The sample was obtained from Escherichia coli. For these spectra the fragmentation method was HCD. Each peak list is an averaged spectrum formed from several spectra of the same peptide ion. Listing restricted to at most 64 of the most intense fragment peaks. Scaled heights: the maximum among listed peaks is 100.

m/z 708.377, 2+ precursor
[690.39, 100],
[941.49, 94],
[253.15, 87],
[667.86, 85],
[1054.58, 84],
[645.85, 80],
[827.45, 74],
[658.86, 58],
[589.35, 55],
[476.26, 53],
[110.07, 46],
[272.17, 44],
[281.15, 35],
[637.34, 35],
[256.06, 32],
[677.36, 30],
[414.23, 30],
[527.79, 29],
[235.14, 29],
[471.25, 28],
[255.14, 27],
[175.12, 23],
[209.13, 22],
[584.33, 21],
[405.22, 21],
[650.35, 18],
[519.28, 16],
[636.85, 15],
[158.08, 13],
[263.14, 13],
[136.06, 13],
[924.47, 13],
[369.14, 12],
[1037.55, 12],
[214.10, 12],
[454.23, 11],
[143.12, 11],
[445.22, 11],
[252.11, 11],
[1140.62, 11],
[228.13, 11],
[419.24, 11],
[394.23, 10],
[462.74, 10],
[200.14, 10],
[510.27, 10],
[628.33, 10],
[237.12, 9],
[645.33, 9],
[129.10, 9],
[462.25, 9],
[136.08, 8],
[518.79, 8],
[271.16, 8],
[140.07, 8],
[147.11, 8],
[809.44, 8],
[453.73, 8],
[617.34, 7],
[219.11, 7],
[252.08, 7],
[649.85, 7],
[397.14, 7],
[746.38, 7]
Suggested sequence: M(ox)TILNHTLGFPR (confidence 75%); M(ox)TIINHTLGFPR (confidence 25%)
Fragment annotation, taking the likeliest candidate: 175.12 (y1+), 272.17 (y2+), 419.24 (y3+), 476.26 (y4+), 589.35 (y5+), 690.39 (y6+), 827.45 (y7+), 414.23 (y7++), 941.49 (y8+), 471.25 (y8++), 1054.58 (y9+), 527.79 (y9++), 584.33 (y10++), 255.14 (y2-NH3+), 809.44 (y7-H2O+), 405.22 (y7-H2O++), 924.47 (y8-NH3+), 462.74 (y8-NH3++), 1037.55 (y9-NH3+), 518.79 (y9-H2O++), 519.28 (y9-NH3++), 200.14 (internal-LN-CO), 228.13 (internal-LN), 252.11 (internal-NH), 110.07 (immonium H)